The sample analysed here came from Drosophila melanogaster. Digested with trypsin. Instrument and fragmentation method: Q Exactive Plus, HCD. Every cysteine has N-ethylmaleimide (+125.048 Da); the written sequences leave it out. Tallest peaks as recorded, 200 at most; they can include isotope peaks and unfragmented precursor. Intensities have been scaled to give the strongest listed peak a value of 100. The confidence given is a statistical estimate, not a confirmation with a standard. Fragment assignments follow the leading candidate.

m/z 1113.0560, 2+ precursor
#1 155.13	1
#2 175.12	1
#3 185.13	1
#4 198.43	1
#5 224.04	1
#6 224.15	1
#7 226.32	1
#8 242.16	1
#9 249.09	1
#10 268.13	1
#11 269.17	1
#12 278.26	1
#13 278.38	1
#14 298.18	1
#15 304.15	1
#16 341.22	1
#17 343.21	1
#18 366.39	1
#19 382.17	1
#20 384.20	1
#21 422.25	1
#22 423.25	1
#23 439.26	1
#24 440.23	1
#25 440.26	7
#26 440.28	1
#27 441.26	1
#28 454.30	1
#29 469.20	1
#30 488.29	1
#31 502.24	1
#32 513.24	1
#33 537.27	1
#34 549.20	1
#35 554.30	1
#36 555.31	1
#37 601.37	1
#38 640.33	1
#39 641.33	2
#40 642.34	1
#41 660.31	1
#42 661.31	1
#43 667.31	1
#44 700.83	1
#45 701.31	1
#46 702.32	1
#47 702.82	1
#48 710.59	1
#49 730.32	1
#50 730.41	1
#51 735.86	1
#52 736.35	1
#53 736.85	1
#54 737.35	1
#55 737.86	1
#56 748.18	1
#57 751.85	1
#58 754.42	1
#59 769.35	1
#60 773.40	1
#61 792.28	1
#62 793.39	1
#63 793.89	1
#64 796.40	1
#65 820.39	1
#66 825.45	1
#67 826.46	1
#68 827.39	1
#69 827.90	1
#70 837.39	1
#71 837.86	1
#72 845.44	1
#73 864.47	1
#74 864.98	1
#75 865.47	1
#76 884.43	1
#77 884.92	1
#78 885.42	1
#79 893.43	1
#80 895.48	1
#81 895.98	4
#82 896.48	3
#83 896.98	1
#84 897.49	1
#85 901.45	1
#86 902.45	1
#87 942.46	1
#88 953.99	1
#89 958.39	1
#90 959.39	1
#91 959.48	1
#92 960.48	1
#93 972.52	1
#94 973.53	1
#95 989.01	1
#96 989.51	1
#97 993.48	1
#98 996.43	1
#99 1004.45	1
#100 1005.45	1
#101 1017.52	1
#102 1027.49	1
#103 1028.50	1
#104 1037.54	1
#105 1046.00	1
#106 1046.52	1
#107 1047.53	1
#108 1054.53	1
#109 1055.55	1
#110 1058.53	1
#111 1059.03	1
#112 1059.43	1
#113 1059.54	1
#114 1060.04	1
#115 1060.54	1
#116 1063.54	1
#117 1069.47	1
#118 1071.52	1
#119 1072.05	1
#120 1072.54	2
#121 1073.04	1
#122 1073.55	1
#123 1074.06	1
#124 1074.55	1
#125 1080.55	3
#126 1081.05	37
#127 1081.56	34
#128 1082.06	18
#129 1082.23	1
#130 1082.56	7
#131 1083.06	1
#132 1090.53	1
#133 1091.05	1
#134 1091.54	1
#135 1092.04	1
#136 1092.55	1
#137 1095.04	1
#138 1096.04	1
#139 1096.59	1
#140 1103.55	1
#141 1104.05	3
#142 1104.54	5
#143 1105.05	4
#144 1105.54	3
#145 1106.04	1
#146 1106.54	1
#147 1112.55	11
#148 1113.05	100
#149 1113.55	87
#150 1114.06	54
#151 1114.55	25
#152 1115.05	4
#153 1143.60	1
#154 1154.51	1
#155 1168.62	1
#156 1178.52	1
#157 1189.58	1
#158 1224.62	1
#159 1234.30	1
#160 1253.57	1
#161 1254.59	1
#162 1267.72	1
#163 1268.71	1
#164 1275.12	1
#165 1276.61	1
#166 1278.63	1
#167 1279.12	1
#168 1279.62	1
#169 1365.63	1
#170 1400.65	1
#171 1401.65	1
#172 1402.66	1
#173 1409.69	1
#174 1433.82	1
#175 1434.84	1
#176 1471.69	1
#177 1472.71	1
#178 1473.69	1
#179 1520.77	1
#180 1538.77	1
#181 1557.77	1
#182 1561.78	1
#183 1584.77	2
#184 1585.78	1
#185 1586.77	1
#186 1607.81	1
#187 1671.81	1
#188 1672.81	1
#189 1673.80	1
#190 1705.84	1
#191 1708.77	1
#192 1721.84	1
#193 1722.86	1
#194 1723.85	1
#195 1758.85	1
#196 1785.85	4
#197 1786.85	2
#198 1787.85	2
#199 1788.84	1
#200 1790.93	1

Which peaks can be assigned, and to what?
- y(1), 155.13
- int. AL, 185.13
- y(2)-H2O, 224.15
- y(2), 242.16
- b(2), 249.09
- y(3), 343.21
- y(4)-H2O, 422.25
- y(4)-H2O isotope, 423.25
- y(4), 440.26
- y(4) isotope, 441.26
- y(5)-NH3, 537.27
- b(5), 549.20
- y(5), 554.30
- y(5) isotope, 555.31
- y(6), 641.33
- y(6) isotope, 642.34
- b(12)(2+), 700.83
- b(13)(2+), 736.35
- b(13)(2+) isotope, 736.85
- b(13)(2+) 2nd isotope, 737.35
- y(7), 754.42
- b(7), 792.28
- y(8), 825.45
- y(8) isotope, 826.46
- b(16)-H2O(2+), 884.43
- b(16)(2+), 893.43
- y(16)(2+), 895.98
- y(16)(2+) isotope, 896.48
- y(16)(2+) 2nd isotope, 896.98
- y(16)(2+) 3rd isotope, 897.49
- b(8), 958.39
- b(8) isotope, 959.39
- y(9), 972.52
- y(9) isotope, 973.53
- y(18)(2+), 989.01
- y(18)(2+) isotope, 989.51
- parent-CH4SO(2+), 1081.05
- parent-CH4SO(2+) isotope, 1081.56
- parent-CH4SO(2+) 2nd isotope, 1082.06
- parent-CH4SO(2+) 3rd isotope, 1082.56
- parent-H2O(2+), 1104.05
- parent-NH3(2+), 1104.54
- parent-NH3(2+) isotope, 1105.05
- parent-NH3(2+) 2nd isotope, 1105.54
- parent-NH3(2+) 3rd isotope, 1106.04
- parent(2+), 1113.05
- parent(2+) isotope, 1113.55
- parent(2+) 2nd isotope, 1114.06
- parent(2+) 3rd isotope, 1114.55
- b(10), 1154.51
- b(11)-CH4SO, 1189.58
- b(11), 1253.57
- b(11) isotope, 1254.59
- y(12), 1267.72
- y(12) isotope, 1268.71
- b(12), 1400.65
- b(12) isotope, 1401.65
- b(12) 2nd isotope, 1402.66
- y(13), 1433.82
- b(13), 1471.69
- b(13) isotope, 1472.71
- b(14)-CH4SO, 1520.77
- b(14), 1584.77
- b(14) isotope, 1585.78
- b(14) 2nd isotope, 1586.77
- b(15)-CH4SO, 1607.81
- b(15), 1671.81
- b(15) isotope, 1672.81
- b(16)-CH4SO, 1721.84
- b(16)-CH4SO isotope, 1722.86
- b(16)-CH4SO 2nd isotope, 1723.85
- b(16), 1785.85
- b(16) isotope, 1786.85
- b(16) 2nd isotope, 1787.85

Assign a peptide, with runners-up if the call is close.
TM[Oxidation]ADNNER[Label:13C(6)15N(4)]PVVFALSNPTSK[Label:13C(6)15N(2)], secure

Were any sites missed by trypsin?
Missed sites: 0.

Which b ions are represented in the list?
b2, b5, b7, b8, b10, b11, b12, b13, b14, b15 and b16.